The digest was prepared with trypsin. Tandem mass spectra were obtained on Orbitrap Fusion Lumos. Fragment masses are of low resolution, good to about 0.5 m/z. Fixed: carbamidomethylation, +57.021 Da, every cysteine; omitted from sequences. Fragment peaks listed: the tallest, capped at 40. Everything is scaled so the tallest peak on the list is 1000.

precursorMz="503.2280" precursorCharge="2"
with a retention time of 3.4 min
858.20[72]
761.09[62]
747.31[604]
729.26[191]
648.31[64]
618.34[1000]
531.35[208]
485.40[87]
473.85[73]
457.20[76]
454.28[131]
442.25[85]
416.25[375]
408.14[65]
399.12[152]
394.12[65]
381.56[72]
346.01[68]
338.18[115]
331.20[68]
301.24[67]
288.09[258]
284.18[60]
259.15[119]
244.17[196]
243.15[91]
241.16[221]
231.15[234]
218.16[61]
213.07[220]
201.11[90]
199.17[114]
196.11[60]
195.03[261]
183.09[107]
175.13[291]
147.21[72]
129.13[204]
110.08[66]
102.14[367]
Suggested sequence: EEESDQIR
Confidence: confident
Alternative assignments: none in contention
Molecular formula: C39H64N12O19; Precursor mass error: +0.4 ppm; Share of listed intensity explained: 55%; Bonds covered: 6 of 7
Peak annotations: {"102.14": "a1", "175.13": "y1", "231.15": "a2", "241.16": "b2-H2O", "259.15": "b2", "288.09": "y2", "416.25": "y3", "457.20": "b4-H2O", "531.35": "y4", "618.34": "y5", "747.31": "y6"}